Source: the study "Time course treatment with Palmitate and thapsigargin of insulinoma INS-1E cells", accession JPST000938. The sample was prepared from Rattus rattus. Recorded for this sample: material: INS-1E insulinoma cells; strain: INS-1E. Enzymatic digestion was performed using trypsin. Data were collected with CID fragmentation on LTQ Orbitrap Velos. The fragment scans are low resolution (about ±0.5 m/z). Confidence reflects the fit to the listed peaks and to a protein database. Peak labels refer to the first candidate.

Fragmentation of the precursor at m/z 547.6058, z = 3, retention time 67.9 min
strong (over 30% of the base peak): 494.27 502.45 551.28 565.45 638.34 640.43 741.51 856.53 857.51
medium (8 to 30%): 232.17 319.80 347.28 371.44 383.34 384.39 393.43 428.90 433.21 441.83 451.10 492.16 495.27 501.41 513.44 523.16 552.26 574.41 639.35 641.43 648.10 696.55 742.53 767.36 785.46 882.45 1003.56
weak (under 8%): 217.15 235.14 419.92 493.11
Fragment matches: 232.17 (y2); 347.28 (y3); 494.27 (y4); 551.28 (y5); 638.34 (y6); 319.80 (y6++); 785.46 (y7); 393.43 (y7++); 451.10 (y8++); 501.41 (y9++); 383.34 (b3); 640.43 (b6); 741.51 (b7); 371.44 (b7++); 856.53 (b8); 428.90 (b8++); 1003.56 (b9); 502.45 (b9++); 574.41 (b11++); 648.10 (b12++); 767.36 (y7-H2O); 384.39 (y7-H2O++); 882.45 (y8-H2O); 441.83 (y8-H2O++); 419.92 (b8-H2O++); 565.45 (b11-H2O++); 696.55 (b13-H2O++); 495.27 (y4 13C); 552.26 (y5 13C); 639.35 (y6 13C); 641.43 (b6 13C); 742.53 (b7 13C); 857.51 (b8 13C)
Leading candidate: [Acetyl]-ALRGTVTDFSGFDGR [0.99]
Modifications: acetylation on the N-terminus
Precursor mass error: +0.1 ppm
Explained intensity: 93%
Bond coverage: 9 of 14
Neutral mass: 1639.796 Da
Residues the ladder does not order: A1-R3, G4-V6, G14-R15